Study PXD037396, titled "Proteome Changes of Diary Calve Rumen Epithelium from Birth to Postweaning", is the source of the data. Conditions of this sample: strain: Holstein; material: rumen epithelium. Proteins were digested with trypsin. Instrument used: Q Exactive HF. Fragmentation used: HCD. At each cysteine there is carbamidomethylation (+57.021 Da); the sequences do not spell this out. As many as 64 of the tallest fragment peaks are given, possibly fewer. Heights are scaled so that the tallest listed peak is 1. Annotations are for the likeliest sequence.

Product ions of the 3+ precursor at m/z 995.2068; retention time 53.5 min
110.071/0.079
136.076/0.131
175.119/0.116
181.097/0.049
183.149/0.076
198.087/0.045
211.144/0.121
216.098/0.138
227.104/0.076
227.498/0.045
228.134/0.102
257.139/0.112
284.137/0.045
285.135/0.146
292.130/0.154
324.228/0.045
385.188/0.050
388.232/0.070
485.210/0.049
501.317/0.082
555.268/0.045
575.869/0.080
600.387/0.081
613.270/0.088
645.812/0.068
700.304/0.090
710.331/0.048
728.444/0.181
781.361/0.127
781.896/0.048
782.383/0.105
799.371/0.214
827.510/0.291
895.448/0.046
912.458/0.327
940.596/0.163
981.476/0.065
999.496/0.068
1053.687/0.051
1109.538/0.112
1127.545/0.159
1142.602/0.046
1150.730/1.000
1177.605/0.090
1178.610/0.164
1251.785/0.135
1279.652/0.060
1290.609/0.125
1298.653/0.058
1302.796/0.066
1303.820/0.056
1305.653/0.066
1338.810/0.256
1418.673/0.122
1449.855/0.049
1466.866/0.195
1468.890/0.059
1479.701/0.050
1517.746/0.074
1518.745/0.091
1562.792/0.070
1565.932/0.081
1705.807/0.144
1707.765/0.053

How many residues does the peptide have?
26 residues in total.

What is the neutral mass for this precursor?
From (m/z − 1.00728) × 3 we get 2982.599 Da.

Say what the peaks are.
{"immonium H": 110.071, "immonium Y": 136.076, "y1": 175.119, "int PL-CO": 183.149, "int QS-H2O": 198.087, "int PL": 211.144, "int QS": 216.098, "int QV": 228.134, "int FH-CO": 257.139, "int FH": 285.135, "int QY": 292.130, "int PLI": 324.228, "y3": 388.232, "b4": 485.210, "y4": 501.317, "b10-H2O 2+": 555.268, "y10 2+": 575.869, "y5": 600.387, "b5": 613.270, "b11 2+": 645.812, "b6": 700.304, "y6": 728.444, "b7-H2O": 781.361, "b7": 799.371, "y7": 827.510, "b8-NH3": 895.448, "b8": 912.458, "y8": 940.596, "b9-H2O": 981.476, "b9": 999.496, "y9": 1053.687, "b10-H2O": 1109.538, "b10": 1127.545, "y10": 1150.730, "y11": 1251.785, "b11": 1290.609, "y12": 1338.810, "b12": 1418.673, "y13-NH3": 1449.855, "y13": 1466.866, "b13": 1517.746, "b13 iso1": 1518.745, "y14": 1565.932}

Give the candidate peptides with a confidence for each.
AEFHQSVISQYQVQSTPLIVQVINVR - firm, 99%

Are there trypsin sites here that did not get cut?
No, none.

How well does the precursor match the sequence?
The calculated value is m/z 995.2048, and the resulting error is +2.0 ppm.